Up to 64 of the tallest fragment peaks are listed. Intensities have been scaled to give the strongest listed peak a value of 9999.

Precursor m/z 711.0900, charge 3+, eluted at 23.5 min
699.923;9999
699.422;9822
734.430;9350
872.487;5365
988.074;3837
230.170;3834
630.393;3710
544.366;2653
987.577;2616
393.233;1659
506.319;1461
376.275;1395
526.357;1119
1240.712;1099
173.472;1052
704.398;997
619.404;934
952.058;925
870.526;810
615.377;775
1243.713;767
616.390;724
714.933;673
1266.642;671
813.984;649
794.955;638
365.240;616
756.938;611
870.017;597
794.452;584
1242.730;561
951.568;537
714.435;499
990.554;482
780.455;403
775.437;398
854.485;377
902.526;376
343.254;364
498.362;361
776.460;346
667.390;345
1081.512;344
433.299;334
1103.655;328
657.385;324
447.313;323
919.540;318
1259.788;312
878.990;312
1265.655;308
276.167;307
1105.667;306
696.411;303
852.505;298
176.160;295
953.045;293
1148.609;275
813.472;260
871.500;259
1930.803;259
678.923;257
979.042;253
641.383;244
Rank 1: (+229.16)-YLIDPAK(+229.16)PAC(+57.02)PAK(+229.16) [confident, 99%]
Formula: C90[13C]12H166N19[15N]3O24S
Theoretical neutral mass: 2130.2480 Da
Backbone bonds with an ion: 11 of 12
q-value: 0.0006
Order not fixed by the main ion series: P5-A6
What each peak is:
376.275  y1
447.313  y2
544.366  y3
704.398  y4
775.437  y5
872.487  y6
615.377  y7++
699.422  y9++
756.938  y10++
813.472  y11++
870.017  y12++
393.233  b1
506.319  b2
619.404  b3
734.430  b4
902.526  b6
1259.788  b7
630.393  b7++
678.923  b8++
714.435  b9++
794.452  b10++
526.357  y3-H2O
365.240  a1
641.383  internal DPAK(+229.16)
230.170  cleaved tag
699.923  y9++ isotope
714.933  b9++ isotope
794.955  b10++ isotope
870.526  y12++ isotope

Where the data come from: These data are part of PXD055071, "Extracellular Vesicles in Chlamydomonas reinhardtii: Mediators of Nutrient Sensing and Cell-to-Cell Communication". This sample is of Chlamydomonas reinhardtii origin. Sample conditions: material: extracellular vesicles from culture medium. Digestion protease: trypsin. Mass spectrometer: Orbitrap Fusion. Fragmentation method: HCD.